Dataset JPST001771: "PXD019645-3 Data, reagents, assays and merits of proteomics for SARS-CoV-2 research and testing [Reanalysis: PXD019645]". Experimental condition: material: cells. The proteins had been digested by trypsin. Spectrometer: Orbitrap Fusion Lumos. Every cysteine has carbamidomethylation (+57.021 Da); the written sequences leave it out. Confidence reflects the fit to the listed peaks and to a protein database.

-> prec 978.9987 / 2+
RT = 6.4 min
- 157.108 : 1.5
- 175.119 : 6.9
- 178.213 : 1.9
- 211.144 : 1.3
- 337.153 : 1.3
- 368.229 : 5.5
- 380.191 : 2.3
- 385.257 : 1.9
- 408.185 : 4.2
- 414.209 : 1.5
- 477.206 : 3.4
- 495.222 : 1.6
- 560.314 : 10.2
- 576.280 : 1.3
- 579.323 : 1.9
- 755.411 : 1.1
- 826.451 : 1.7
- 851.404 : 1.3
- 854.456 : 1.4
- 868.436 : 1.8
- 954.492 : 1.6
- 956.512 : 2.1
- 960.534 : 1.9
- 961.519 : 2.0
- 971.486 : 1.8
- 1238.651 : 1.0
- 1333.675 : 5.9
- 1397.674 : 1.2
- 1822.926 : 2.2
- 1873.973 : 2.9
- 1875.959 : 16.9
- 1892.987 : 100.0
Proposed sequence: RQEQIQAM[Oxidation]PLADSQAVR
Posterior probability: 90%
Alternatives: n/a
Calculated mass: 1955.9847 Da | Precursor mass error: -1.0 ppm | Share of listed intensity explained: 17% | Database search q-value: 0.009 | Residues whose order the peaks leave open: R1-E3, Q4-A7, P9-D12, S13-V16
Labelled peaks: y5 (560.314) | y1 (175.119) | b12-CH4SO (1333.675) | y9 (956.512) | a7 (826.451) | y1-H2O (157.108) | b3 (414.209) | b7 (854.456) | b12 (1397.674) | y12-CH4SO (1238.651)